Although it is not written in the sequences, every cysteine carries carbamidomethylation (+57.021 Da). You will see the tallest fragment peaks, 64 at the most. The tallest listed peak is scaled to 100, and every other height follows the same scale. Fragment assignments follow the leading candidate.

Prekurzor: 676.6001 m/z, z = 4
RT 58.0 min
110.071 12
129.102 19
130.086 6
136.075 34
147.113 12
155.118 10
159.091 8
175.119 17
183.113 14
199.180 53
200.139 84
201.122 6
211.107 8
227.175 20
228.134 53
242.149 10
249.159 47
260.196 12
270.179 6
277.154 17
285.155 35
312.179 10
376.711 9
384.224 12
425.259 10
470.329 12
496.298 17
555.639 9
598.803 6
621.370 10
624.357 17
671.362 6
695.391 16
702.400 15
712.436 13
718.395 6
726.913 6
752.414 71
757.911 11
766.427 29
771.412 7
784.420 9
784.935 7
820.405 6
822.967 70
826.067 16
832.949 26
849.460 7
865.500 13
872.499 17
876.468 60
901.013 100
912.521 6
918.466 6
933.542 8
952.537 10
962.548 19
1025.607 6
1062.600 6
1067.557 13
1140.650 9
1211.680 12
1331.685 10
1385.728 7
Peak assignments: 175.119 is y1 | 312.179 is y2 | 425.259 is y3 | 496.298 is y4 | 624.357 is y5 | 695.391 is y6 | 752.414 is y7 | 376.711 is y7 2+ | 865.500 is y8 | 952.537 is y9 | 1067.557 is y10 | 598.803 is y11 2+ | 826.067 is y23 3+ | 1331.685 is b12-H2O | 242.149 is int. LGA | 384.224 is int. AQAL | 110.071 is immonium H
Putative peptide: ARLLLDEHGACLSAEDSLGAQALHR
Conf.: fairly high, 90%
Share of listed intensity explained: 22%; Bond coverage: 12 of 24; Taxon: Homo sapiens; Measured neutral mass: 2702.371 Da; Residues whose order the peaks leave open: A1-R2, L3-A14

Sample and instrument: organism=Homo sapiens. For these spectra the fragmentation method was HCD.